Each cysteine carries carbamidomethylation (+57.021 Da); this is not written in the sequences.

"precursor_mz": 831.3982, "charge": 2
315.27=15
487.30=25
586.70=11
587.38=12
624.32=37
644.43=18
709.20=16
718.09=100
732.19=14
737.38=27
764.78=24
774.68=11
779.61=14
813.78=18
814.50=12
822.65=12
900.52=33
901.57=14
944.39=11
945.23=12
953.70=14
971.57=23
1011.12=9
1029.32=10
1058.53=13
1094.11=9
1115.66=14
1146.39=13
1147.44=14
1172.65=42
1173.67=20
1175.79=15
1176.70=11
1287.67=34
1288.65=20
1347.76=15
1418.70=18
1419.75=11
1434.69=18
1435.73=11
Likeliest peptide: NLFDGGSAYLHGDAPK, 0.99
Mass error: -1.6 ppm
Share of listed intensity explained: 69%
Bond coverage: 13 of 15
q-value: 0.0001
From protein: Uncharacterized protein (Tb08.5H5.160, Q57UK9)
Position in protein: 155-170
Residues whose order the peaks leave open: G12-D13, P15-K16
Assigned peaks:
m/z 315.27: y3 +APK
m/z 487.30: y5 +GD
m/z 624.32: y6 +H
m/z 737.38: y7 +L
m/z 900.52: y8 +Y
m/z 971.57: y9 +A
m/z 1058.53: y10 +S
m/z 1115.66: y11 +G
m/z 1172.65: y12 +G
m/z 1287.67: y13 +D
m/z 644.43: y13++
m/z 1434.69: y14 +F
m/z 718.09: y14++
m/z 774.68: y15++ +L
m/z 1347.76: b13
m/z 1418.70: b14 +A
m/z 822.65: p-H2O++
m/z 901.57: y8 iso1
m/z 1173.67: y12 iso1
m/z 1288.65: y13 iso1
m/z 1419.75: b14 iso1
m/z 1435.73: y14 iso1

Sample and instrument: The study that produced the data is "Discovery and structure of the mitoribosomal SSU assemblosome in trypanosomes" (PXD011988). Derived from Trypanosoma brucei brucei TREU927. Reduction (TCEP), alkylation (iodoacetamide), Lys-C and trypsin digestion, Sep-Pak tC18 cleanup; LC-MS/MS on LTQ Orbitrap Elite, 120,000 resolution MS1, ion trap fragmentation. Recorded for this sample: strain: TREU927; material: affinity-purified mitoribosomal small subunit assembly intermediate. The sample was digested using trypsin. Tandem mass spectra were obtained on LTQ Orbitrap Elite. Fragment tolerance: 0.5 m/z.